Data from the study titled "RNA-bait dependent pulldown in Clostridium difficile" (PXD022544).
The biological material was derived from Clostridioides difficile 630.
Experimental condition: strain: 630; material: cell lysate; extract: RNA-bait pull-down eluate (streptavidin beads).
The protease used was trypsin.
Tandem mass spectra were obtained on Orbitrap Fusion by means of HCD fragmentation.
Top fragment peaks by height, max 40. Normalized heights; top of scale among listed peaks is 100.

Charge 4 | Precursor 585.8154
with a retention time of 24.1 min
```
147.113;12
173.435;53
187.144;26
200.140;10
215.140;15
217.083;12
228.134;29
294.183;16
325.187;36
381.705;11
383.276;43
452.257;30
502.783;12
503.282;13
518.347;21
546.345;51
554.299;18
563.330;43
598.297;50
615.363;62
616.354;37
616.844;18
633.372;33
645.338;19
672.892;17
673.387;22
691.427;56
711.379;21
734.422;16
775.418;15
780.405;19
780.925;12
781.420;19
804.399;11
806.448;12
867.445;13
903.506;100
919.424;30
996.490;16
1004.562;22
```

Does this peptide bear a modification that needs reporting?
Yes. On the peptide: oxidation on M6.

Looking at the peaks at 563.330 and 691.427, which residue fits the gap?
Subtraction gives 128.097, which matches the residue mass of lysine (K) (128.095).

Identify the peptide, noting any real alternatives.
{"RILYSM[Oxidation]SELNLTPDKPYRK": "confident"}

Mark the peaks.
- 147.113: y1
- 187.144: internal LT-CO
- 200.140: internal LN-CO
- 215.140: internal LT
- 217.083: internal SE
- 228.134: internal LN
- 381.705: b6-H2O++
- 383.276: b3
- 452.257: y7++
- 502.783: y8++
- 503.282: y8++ 13C
- 518.347: a4
- 546.345: b4
- 563.330: y4
- 615.363: b5-H2O
- 616.354: y10++
- 633.372: b5
- 672.892: y11++
- 673.387: y11++ 13C
- 691.427: y5
- 780.405: b6
- 780.925: y13++
- 781.420: y13++ 13C
- 806.448: y6
- 867.445: b7
- 903.506: y7
- 996.490: b8
- 1004.562: y8

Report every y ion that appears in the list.
y1, y4, y5, y6, y7, y8, y10, y11 and y13.

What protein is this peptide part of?
DNA gyrase subunit A (gyrA, Q18C90), residues 46 to 64.